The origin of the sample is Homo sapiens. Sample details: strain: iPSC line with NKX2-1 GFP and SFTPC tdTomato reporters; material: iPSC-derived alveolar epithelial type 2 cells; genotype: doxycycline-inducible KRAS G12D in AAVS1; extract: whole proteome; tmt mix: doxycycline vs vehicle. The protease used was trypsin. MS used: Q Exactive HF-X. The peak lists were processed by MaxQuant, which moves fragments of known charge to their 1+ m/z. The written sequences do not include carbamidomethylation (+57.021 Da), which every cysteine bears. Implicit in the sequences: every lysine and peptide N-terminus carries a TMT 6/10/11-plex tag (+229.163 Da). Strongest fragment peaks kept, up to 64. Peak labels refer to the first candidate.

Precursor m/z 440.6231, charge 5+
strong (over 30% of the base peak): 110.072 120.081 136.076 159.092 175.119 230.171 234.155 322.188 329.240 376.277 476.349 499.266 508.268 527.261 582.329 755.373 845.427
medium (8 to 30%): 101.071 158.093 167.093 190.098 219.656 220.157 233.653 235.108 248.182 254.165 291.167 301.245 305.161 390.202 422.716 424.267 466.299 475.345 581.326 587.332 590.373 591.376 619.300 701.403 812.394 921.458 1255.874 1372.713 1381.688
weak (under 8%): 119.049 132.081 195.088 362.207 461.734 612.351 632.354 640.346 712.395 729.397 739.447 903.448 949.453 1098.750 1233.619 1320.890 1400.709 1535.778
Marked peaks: {"y1": 175.12, "y2": 322.19, "y3": 508.27, "b1": 390.20, "b2": 527.26, "b3": 640.35, "b4": 755.37, "b5": 812.39, "b6": 949.45, "b10": 1400.71, "y1-NH3": 158.09, "y2-NH3": 305.16, "y4-NH3": 619.30, "y9-NH3": 1233.62, "a1": 362.21, "a2": 499.27, "a3": 612.35, "a6": 921.46, "a10": 1372.71, "int(GH-CO)": 167.09, "int(GH)": 195.09, "imm(Q)": 101.07, "imm(H)": 110.07, "imm(F)": 120.08, "imm(Y)": 136.08, "imm(W)": 159.09, "tag ion": 230.17}
Peptide matches:
1. CHIDGHPRPTYQWFR - 99%
Modified residues: only the fixed ones
Molecular formula: C97[13C]4H144N29[15N]O24S
Error: -0.2 ppm
Matched intensity: 51%
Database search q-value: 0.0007
Observed mass: 2198.079 Da